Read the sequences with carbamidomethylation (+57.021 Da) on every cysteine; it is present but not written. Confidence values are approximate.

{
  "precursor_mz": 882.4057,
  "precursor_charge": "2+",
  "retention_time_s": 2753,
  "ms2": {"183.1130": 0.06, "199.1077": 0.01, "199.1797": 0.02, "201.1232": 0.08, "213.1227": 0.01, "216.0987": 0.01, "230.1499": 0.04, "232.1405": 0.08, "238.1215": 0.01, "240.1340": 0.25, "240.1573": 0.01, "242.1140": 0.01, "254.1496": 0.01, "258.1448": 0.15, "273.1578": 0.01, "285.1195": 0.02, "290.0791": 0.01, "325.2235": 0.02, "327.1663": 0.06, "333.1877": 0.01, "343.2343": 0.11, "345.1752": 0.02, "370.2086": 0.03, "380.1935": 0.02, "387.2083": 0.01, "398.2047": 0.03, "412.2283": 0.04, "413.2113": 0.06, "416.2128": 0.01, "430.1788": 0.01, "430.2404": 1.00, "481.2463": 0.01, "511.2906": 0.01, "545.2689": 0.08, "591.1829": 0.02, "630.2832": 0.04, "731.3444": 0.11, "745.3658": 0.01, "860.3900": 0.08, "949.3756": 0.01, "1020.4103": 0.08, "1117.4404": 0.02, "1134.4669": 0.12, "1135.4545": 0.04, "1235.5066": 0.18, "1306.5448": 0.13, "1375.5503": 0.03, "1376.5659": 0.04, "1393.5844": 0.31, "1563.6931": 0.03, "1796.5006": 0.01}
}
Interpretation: LSGISATNCEWDPTGR (0.99)
Chemical formula: C73H114N22O27S
Calculated monoisotopic mass: 1762.7944 Da
Explained intensity: 85%
Backbone bonds with an ion: 13 of 15
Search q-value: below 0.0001
Taxon: Leishmania mexicana
Precursor neutral mass: 1762.797 Da
Identified fragments: 430.2404 y4, 1393.5844 y12, 240.1340 b3-18, 1235.5066 y10, 258.1448 b3, 1306.5448 y11, 1134.4669 y9, 731.3444 y6, 1020.4103 y8, 860.3900 y7, 201.1232 b2, 545.2689 y5, 232.1405 y2, 183.1130 b2-18, 413.2113 y4-17, 230.1499 a3, 1376.5659 y12-17, 412.2283 y4-18, 1375.5503 y12-18, 1563.6931 y14, 1117.4404 y9-17, 591.1829 int CEWD, 345.1752 int SGIS, 199.1077 int PT, 333.1877 y3, 290.0791 int CE, 511.2906 b6-18, 216.0987 int TN

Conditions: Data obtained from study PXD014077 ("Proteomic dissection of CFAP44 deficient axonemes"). Taxon: Leishmania mexicana MHOM/GT/2001/U1103. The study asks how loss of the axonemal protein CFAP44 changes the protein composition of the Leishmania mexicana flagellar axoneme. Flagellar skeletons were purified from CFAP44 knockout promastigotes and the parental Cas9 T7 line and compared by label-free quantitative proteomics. Protein digestion was performed with trypsin. How were the spectra acquired? On Q Exactive, using HCD.